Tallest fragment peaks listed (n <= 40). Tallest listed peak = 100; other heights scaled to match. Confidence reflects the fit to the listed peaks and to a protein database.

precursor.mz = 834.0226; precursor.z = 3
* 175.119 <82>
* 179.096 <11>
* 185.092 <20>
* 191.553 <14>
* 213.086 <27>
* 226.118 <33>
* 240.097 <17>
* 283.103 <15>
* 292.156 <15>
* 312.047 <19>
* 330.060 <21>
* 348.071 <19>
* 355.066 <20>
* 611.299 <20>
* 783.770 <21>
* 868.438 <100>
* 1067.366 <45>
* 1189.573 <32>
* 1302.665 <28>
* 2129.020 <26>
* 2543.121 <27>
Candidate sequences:
1. DPEGNEYM(+15.99)DMLSAYSAVNQGHR (prob. 55%)
2. DPEGNEYMDM(+15.99)LSAYSAVNQGHR (prob. 35%)
Too few site-determining ions to place the modification firmly.
Interpreted peaks for the first candidate:
175.12: y1
185.09: a2
213.09: b2
611.30: y5
868.44: y8
1067.37: b9
1189.57: y11
1302.67: y12

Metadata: The sample: organism: Bacillus sp. Protease used: trypsin.